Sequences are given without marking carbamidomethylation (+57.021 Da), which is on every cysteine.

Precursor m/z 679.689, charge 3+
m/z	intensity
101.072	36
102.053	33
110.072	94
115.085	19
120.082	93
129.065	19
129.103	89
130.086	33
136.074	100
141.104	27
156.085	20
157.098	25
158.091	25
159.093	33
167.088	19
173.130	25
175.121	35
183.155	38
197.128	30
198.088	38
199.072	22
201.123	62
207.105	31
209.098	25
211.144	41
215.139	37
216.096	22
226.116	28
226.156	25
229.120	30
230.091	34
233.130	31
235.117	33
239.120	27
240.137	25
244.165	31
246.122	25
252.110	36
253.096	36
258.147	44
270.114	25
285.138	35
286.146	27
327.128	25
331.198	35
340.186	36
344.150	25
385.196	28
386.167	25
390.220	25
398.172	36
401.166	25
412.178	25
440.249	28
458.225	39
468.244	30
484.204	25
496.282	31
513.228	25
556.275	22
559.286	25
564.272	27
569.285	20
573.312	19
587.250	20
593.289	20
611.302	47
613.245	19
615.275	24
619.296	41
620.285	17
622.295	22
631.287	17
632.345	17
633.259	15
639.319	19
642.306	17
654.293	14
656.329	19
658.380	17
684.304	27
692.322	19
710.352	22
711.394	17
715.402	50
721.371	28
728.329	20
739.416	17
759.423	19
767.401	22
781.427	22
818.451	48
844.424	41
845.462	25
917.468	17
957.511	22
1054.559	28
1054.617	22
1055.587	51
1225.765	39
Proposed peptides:
  AAESGAQSAPLPLEGVDISPK - 0.90
PTMs: none | Molecular formula: C88H145N23O32 | Monoisotopic mass: 2036.0426 Da | Cleavages seen: 7 of 20 | Protein: Peptidyl-prolyl cis-trans isomerase FKBP4 (FKBP4, P27124) | Location: 8-28 | Order not fixed by the main ion series: A1-Q7, S8-L11, L13-E14, V16-I18, P20-K21
Fragment annotation:
- 101.072: imm. Q
- 115.085: a(2)
- 129.103: y(1)-H2O
- 130.086: y(1)-NH3
- 157.098: y(3)-H2O²⁺
- 226.156: y(2)-H2O
- 244.165: y(2)
- 331.198: y(3)
- 398.172: b(5)-H2O
- 615.275: b(7)
- 658.380: y(6)
- 684.304: b(8)-H2O
- 715.402: y(7)
- 767.401: y(15)-NH3²⁺
- 957.511: y(9)
- 1054.559: y(10)

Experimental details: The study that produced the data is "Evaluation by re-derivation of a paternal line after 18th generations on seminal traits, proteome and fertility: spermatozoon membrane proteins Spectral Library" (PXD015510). Origin (species): Oryctolagus cuniculus cuniculus. The study asks whether 18 generations of selection for daily growth in a paternal rabbit line changed seminal traits, seminal plasma and sperm proteome, and fertility, comparing two groups re-derived from vitrified embryos. This dataset is the spectral library for spermatozoon membrane proteins, built from a pool of all membrane samples. The peptides result from digestion with trypsin. Run on TripleTOF 5600.